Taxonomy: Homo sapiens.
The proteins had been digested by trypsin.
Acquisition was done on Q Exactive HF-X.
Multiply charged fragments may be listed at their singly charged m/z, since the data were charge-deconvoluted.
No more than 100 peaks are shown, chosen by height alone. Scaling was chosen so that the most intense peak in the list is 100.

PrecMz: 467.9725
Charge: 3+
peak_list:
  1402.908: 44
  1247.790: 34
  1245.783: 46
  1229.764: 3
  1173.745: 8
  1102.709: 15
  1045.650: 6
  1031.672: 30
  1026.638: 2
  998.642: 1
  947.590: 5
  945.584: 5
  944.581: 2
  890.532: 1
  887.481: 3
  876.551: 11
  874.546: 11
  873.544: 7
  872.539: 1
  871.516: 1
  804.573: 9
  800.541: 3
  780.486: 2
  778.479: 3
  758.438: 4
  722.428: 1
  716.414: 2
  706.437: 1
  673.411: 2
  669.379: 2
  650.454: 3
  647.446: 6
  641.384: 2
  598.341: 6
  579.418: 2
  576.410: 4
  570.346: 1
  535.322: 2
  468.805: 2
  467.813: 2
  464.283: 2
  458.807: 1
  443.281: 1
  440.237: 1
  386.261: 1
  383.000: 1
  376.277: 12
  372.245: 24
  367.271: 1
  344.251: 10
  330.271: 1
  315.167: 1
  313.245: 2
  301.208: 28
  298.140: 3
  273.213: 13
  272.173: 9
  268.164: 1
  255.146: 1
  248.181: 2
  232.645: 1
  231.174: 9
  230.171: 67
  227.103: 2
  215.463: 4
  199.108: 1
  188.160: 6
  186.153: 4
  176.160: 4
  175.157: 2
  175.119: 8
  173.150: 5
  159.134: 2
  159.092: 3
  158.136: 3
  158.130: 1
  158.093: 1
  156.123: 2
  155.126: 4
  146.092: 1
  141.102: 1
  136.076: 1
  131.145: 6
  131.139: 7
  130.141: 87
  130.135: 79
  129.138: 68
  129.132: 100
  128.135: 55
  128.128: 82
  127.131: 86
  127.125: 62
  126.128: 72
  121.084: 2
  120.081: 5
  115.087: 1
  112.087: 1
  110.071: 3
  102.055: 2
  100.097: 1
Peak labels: y1 = 376.277; y2 2+ = 367.271; y3 = 804.573; b1 = 301.208; b2 = 372.245; b4 = 598.341; b5 = 669.379; b6 = 1026.638; a1 = 273.213; a2 = 344.251; a4 = 570.346; a5 = 641.384; a6 = 998.642; immonium E = 102.055; intact tag = 230.171; tag reporter = 126.128; tag reporter = 127.125; tag reporter = 127.131; tag reporter = 128.128; tag reporter = 128.135; tag reporter = 129.132; tag reporter = 129.138; tag reporter = 130.135; tag reporter = 130.141; tag reporter = 131.139; tag reporter = 131.145; intact tag 13C = 231.174
Best candidate: (+229.16)-AAPEAK(+229.16)K(+229.16) - 95%
Mods: a TMT 6/10/11-plex tag on the N-terminus, a TMT 6/10/11-plex tag on K6 and a TMT 6/10/11-plex tag on K7
Formula: C55[13C]12H115N12[15N]3O16
Calculated mass: 1400.8960 Da
Explained intensity: 71%
From protein: Nucleolin (NCL, P19338)
Position in protein: 289-295
Species: Homo sapiens
Residues whose order the peaks leave open: P3-E4